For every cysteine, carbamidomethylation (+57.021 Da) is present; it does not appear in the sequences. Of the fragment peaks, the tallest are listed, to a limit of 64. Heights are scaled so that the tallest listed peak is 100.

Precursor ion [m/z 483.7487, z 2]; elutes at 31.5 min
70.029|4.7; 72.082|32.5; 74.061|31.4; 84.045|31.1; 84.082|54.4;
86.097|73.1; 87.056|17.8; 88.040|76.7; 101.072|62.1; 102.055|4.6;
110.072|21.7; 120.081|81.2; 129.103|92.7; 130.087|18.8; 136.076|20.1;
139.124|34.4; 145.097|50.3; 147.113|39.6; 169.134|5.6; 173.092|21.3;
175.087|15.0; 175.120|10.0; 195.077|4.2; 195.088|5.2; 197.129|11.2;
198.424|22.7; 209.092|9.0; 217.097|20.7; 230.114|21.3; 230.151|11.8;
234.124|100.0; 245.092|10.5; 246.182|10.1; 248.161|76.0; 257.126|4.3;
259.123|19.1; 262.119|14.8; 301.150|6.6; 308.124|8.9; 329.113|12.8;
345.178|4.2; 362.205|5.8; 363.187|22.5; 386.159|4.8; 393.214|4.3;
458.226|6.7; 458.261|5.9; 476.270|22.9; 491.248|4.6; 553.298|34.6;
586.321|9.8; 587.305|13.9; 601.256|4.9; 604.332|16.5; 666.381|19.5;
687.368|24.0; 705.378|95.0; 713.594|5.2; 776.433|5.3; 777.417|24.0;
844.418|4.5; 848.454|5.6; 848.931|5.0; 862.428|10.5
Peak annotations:
y1 +K	147.113
y2 +T	248.161
y3 +D	363.187
y4 +L	476.270
y5 +Q	604.332
y6 +T	705.378
b2 +NF	262.119
y1-H2O	129.103
y1-NH3	130.087
y2-H2O	230.151
y3-H2O	345.178
y4-H2O	458.261
y5-H2O	586.321
y5-NH3	587.305
y6-H2O	687.368
b2-NH3	245.092
a1	87.056
a2	234.124
int. TQ	230.114
int. TQLD	458.226
T immonium	74.061
Q-NH3 immonium	84.045
K-NH3 immonium	84.082
L/I immonium	86.097
D immonium	88.040
Q immonium	101.072
F immonium	120.081
Ranking: {"NFTQLDTK": "near certain, 99%"}
Modified residues: none
Molecular formula: C42H67N11O15
Precursor mass error: +1.1 ppm
Intensity explained: 68%
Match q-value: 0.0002
Order not shown by the fragments: N1-F2

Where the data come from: The sample derives from Schistosoma mansoni. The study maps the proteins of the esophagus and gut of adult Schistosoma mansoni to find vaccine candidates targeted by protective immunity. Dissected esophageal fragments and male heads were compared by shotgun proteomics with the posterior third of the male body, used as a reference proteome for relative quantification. The sample: material: esophageal fragment; time: adult, 45 days after mouse infection. Digestion: trypsin.